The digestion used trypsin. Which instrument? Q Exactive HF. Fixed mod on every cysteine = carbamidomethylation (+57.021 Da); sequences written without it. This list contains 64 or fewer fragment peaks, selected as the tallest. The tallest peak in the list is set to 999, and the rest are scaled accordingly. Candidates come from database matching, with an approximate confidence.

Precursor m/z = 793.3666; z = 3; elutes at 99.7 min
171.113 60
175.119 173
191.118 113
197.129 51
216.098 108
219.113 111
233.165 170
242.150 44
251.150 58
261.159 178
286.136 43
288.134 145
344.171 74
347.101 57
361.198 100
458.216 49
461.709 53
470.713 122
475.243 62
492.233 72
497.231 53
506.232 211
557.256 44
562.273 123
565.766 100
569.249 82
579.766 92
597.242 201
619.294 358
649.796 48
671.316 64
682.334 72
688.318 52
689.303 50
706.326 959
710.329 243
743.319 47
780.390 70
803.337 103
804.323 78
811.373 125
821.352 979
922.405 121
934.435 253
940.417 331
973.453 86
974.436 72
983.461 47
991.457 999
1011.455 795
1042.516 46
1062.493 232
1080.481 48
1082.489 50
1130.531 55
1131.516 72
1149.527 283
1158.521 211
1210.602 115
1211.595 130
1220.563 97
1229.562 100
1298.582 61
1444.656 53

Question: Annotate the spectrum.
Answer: 175.119 [y1 +R], 361.198 [y2 +W], 475.243 [y3 +N], 562.273 [y4 +S], 619.294 [y5 +G], 706.326 [y6 +S], 821.352 [y7 +D], 934.435 [y8 +L], 991.457 [y9 +G], 1062.493 [y10 +A], 1149.527 [y11 +S], 1220.563 [y12 +A], 347.101 [b3 +ACD], 597.242 [b5 +LH], 710.329 [b6 +L], 811.373 [b7 +T], 940.417 [b8 +E], 470.713 [b8++], 1011.455 [b9 +A], 506.232 [b9++], 1158.521 [b10 +F], 579.766 [b10++], 1229.562 [b11 +A], 1444.656 [b14 +SAG], 344.171 [y2-NH3], 458.216 [y3-NH3], 688.318 [y6-H2O], 689.303 [y6-NH3], 803.337 [y7-H2O], 804.323 [y7-NH3], 973.453 [y9-H2O], 974.436 [y9-NH3], 1131.516 [y11-H2O], 922.405 [b8-H2O], 461.709 [b8-H2O++], 497.231 [b9-H2O++], 1298.582 [b12-H2O], 649.796 [b12-H2O++], 569.249 [a5], 682.334 [a6], 983.461 [a9], 1130.531 [a10], 171.113 [GL internal], 191.118 [AF-CO internal], 216.098 [SAG internal], 219.113 [AF internal], 242.150 [AGL internal], 251.150 [LH internal]

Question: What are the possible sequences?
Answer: ACDLHLTEAFASAGLDSGSNWR
Conf.: very high

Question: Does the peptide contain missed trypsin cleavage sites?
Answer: No missed sites.

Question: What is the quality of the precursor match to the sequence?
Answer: Theory gives m/z 793.3658; the error is then +1.0 ppm.